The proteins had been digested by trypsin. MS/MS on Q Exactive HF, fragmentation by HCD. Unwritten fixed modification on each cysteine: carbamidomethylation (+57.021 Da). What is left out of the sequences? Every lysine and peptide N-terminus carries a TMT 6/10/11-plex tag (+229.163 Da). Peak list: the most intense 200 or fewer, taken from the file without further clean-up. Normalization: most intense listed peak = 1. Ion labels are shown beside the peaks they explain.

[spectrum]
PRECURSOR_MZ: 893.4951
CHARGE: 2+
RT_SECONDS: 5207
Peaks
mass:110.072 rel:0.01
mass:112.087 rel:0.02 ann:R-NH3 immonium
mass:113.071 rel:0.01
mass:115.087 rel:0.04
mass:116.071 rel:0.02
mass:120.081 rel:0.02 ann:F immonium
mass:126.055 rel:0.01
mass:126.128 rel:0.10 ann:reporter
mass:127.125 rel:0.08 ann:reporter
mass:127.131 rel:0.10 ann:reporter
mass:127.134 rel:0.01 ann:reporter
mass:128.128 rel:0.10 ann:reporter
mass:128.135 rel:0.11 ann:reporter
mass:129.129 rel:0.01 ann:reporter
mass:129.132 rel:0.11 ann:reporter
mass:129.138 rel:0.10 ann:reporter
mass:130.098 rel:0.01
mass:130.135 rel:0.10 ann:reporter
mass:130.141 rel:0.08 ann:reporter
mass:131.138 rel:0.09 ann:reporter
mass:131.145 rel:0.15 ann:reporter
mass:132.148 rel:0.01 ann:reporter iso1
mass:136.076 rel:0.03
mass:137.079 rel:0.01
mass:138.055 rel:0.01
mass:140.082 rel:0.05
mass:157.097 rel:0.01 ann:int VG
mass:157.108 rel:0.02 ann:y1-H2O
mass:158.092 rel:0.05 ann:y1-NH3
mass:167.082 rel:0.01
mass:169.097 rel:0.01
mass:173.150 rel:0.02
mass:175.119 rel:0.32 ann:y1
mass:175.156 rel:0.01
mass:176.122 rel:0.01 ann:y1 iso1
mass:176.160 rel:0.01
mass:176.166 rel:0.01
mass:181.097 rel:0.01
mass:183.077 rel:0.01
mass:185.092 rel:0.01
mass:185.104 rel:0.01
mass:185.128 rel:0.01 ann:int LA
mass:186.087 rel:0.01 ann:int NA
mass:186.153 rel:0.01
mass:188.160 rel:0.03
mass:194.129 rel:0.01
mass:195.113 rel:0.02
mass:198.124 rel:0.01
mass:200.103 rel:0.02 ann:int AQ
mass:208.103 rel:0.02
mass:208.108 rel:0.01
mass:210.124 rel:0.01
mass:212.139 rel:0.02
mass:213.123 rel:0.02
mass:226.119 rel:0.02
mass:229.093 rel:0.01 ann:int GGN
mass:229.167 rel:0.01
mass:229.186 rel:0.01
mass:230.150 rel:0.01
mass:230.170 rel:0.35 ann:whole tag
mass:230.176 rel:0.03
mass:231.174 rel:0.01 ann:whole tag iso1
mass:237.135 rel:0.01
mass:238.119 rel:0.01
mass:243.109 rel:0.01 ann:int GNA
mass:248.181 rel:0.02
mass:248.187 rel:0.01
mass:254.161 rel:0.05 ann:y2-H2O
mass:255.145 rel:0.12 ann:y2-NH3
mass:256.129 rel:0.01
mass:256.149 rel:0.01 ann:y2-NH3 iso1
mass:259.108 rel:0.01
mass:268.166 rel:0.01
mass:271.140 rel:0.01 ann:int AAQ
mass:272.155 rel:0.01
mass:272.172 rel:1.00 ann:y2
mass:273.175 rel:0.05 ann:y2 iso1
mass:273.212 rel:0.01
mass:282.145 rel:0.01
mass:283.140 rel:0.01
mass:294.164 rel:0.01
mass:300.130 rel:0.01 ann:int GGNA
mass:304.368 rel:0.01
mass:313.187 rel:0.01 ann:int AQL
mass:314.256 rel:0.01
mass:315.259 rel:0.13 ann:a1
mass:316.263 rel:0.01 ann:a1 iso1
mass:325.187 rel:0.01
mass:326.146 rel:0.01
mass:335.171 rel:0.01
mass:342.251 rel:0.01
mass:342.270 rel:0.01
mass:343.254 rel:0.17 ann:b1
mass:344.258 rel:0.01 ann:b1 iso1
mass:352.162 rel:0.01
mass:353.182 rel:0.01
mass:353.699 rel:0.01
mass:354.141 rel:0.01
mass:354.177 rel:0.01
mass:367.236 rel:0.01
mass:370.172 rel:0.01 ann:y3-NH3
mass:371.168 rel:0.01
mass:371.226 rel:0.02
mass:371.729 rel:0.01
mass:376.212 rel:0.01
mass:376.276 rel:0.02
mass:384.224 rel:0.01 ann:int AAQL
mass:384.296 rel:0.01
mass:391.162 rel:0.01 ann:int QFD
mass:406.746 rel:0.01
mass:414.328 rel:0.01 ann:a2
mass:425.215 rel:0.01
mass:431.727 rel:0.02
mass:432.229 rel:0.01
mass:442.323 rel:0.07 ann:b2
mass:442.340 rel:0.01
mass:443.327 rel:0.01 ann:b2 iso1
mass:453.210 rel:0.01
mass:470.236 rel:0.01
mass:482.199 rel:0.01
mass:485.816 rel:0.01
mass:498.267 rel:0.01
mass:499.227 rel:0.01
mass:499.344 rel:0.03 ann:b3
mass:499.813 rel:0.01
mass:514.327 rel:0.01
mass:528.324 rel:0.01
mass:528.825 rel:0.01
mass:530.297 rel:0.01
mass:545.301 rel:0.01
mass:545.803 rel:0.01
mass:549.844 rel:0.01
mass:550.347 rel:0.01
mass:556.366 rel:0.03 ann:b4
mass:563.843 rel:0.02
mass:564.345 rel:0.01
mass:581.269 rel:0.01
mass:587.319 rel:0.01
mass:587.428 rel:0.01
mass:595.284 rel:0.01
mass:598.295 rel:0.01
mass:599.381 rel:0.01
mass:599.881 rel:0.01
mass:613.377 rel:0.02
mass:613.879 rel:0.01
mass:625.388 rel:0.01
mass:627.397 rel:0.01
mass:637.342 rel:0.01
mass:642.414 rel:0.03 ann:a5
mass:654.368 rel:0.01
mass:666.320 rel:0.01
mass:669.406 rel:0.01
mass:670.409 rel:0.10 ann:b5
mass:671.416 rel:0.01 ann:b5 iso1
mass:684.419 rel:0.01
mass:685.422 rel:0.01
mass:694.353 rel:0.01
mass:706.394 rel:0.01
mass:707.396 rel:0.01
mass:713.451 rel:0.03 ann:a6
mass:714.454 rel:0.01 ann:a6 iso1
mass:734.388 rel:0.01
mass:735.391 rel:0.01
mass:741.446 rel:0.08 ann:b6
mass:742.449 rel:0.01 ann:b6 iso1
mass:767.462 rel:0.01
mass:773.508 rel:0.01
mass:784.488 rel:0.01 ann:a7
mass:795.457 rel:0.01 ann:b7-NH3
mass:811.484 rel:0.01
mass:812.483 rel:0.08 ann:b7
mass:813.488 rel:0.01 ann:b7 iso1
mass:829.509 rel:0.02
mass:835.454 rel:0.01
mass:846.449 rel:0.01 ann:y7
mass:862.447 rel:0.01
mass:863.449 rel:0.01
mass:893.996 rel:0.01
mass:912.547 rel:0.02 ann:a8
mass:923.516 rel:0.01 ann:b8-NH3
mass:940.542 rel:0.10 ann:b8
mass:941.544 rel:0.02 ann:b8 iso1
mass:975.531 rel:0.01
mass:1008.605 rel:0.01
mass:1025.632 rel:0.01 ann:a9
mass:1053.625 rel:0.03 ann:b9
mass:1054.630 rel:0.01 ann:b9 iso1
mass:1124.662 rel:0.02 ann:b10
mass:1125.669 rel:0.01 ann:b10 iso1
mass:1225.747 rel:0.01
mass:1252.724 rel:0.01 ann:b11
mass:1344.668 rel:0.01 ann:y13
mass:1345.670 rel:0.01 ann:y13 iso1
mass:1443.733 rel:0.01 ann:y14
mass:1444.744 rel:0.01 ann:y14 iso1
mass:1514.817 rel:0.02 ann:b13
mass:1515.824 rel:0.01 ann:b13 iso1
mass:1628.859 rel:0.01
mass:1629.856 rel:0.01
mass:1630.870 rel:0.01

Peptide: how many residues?
The peptide is 15 residues long.

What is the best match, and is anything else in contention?
IVGGNAAQLAQFDPR
Probability: 99%
Close rivals: none found

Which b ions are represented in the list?
b1, b2, b3, b4, b5, b6, b7, b8, b9, b10, b11 and b13.

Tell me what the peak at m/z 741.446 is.
m/z 741.446 = b6; the first 6 residues (IVGGNA), charge 1+.